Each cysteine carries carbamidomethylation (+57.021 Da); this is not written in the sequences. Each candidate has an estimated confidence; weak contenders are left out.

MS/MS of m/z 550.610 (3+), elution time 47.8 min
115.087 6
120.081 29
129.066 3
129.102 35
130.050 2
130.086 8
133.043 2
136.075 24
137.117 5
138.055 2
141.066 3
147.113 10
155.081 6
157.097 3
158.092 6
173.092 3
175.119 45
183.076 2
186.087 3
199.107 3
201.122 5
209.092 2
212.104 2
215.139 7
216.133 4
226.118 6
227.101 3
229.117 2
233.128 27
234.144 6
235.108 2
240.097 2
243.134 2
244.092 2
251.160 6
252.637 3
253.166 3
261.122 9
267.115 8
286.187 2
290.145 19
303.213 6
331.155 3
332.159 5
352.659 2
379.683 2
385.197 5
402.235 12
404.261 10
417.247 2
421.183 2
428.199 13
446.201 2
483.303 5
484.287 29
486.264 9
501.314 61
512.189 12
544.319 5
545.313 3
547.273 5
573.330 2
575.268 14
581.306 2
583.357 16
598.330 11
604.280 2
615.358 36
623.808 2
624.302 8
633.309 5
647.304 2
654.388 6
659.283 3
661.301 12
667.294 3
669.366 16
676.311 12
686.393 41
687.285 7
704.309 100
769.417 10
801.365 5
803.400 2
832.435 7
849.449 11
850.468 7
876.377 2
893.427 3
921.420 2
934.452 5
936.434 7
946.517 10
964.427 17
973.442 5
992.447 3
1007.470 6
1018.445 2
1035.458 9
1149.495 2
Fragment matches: 704.31: b6+; 501.31: y4+; 175.12: y1+; 686.39: y6+; 615.36: y5+; 484.29: y4-NH3+; 120.08: imm. F; 233.13: int. PY-CO; 136.08: imm. Y; 964.43: b8+; 669.37: y6-NH3+; 575.27: b5+; 428.20: b4+; 676.31: a6+; 598.33: y5-NH3+; 849.45: y7+; 946.52: y8+; 404.26: y3+; 261.12: int. PY; 1035.46: b9+; 832.44: y7-NH3+; 936.43: a8+; 687.29: b6-NH3+; 303.21: y2+; 1007.47: a9+; 158.09: y1-NH3+; 251.16: y4++; 547.27: a5+; 801.37: b7+; 483.30: y4-H2O+; 332.16: int. PYA; 186.09: int. AN; 227.10: int. EP; 199.11: int. PT; 1149.50: b10+; 212.10: int. NP; 1018.45: b9-NH3+; 286.19: y2-NH3+; 446.20: int. PYAN; 352.66: b6++; 235.11: int. YA; 209.09: int. EP-H2O
Matches:
1. (+43.01)-GGNRFEPYANPTKR | almost certain, 99%
PTMs: carbamylation on the N-terminus
Molecular formula: C71H108N24O22
Bond coverage: 10 of 13
Protein match: Heterogeneous nuclear ribonucleoprotein M (HNRNPM, P52272)
Protein's organism: Homo sapiens
Neutral mass: 1648.808 Da

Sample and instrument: The sample comes from Homo sapiens. The digest was prepared with trypsin. Ions fragmented via HCD.